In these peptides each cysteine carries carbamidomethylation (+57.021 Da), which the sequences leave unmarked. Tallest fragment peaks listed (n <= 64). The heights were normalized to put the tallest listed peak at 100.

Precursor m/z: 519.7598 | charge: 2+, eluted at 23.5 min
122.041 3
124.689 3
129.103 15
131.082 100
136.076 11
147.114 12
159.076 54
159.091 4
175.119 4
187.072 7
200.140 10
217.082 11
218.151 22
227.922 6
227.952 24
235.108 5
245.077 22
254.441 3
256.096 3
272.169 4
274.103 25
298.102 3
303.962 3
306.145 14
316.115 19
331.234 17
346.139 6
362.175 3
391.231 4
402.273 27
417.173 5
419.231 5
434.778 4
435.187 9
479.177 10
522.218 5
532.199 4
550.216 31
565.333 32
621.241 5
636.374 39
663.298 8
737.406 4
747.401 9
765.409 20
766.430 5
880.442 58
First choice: SADEAYAIAK (near certain)
PTMs: none | Monoisotopic mass: 1037.5029 Da | Precursor mass error: +2.0 ppm | Explained intensity: 80% | Bonds covered: 8 of 9 | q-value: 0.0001 | Neutral mass: 1037.505 Da | Order not fixed by the main ion series: S1-A2
Explained peaks:
147.114  y1+ +K
218.151  y2+ +A
331.234  y3+ +I
402.273  y4+ +A
565.333  y5+ +Y
636.374  y6+ +A
765.409  y7+ +E
880.442  y8+ +D
159.076  b2+ +SA
274.103  b3+ +D
129.103  y1-H2O+
200.140  y2-H2O+
747.401  y7-H2O+
256.096  b3-H2O+
131.082  a2+
187.072  AD internal
217.082  DE-CO internal
235.108  AY internal
245.077  DE internal
298.102  ADE-H2O internal
306.145  AYA internal
316.115  ADE internal
419.231  AYAI internal
435.187  EAYA internal
479.177  DEAY internal
136.076  immonium Y

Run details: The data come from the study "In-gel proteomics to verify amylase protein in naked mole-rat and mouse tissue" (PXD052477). Species listed for the study: Mus musculus and Heterocephalus glaber. Sample conditions: extract: in-gel tryptic digest. Protein cleavage by trypsin. The measurements used Orbitrap Exploris 480 as the mass spectrometer and HCD for fragmentation.